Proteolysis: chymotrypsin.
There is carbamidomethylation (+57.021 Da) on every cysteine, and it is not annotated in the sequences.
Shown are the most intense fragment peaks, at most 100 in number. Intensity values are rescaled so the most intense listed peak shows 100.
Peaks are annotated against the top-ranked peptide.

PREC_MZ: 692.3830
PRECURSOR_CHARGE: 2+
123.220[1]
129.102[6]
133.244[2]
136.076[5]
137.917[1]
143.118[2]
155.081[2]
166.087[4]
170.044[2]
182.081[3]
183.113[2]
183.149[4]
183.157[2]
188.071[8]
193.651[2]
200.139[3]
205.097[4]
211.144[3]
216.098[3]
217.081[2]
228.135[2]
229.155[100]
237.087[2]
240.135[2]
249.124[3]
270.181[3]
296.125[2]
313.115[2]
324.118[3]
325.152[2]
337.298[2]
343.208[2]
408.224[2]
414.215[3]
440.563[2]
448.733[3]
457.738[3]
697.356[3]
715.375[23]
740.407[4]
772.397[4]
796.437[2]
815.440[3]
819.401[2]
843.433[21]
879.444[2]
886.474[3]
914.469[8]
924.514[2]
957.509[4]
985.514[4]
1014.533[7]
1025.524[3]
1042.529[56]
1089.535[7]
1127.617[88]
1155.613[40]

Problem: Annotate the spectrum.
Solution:
- 229.155: y2+
- 343.208: b3+
- 715.375: b7+
- 772.397: b8+
- 843.433: b9+
- 914.469: b10+
- 457.738: b10++
- 985.514: b11+
- 1042.529: b12+
- 1155.613: b13+
- 211.144: y2-H2O+
- 448.733: b10-H2O++
- 815.440: a9+
- 886.474: a10+
- 957.509: a11+
- 1014.533: a12+
- 1127.617: a13+

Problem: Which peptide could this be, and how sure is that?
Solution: SVRGTVDGAAAGLPL [99%]

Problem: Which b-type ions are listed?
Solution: b3, b7, b8, b9, b10, b11, b12 and b13.

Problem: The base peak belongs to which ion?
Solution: What appears at m/z 229.155 is y2+, namely the last 2 residues (PL), charge 1+.

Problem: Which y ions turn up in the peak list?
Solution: y2.

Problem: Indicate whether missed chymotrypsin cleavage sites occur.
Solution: Count: 0.